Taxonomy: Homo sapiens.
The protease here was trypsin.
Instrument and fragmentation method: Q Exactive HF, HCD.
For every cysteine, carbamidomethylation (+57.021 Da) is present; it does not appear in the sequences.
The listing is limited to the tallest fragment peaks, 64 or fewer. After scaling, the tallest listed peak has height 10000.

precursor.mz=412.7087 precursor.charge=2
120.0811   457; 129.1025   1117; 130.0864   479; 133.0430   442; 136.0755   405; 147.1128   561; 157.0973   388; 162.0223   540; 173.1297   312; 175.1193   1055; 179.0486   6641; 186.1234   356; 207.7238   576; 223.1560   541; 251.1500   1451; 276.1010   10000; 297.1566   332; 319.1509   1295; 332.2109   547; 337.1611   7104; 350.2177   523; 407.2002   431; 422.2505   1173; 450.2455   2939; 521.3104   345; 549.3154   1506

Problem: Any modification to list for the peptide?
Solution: Negative.

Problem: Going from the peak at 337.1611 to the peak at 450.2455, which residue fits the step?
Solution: The separation is 113.0844, consistent with leucine or isoleucine (L/I) at residue mass 113.0841.

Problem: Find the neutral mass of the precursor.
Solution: A neutral mass of 823.403 Da follows from (m/z − 1.00728) × 2.

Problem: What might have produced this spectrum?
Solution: AQHIVPC
Confidence in the match: probable, 95%
Alternatives: nothing close

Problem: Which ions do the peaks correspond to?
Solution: C(cam) immonium 133.04 | y1 179.05 | internal-HI-CO 223.16 | internal-HI 251.15 | y2 276.10 | b3-H2O 319.15 | b3 337.16 | internal-HIV 350.22 | a4 422.25 | b4 450.25 | b5 549.32

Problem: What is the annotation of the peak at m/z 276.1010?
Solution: The m/z 276.1010 peak is y2, meaning the last 2 residues (PC), charge 1+.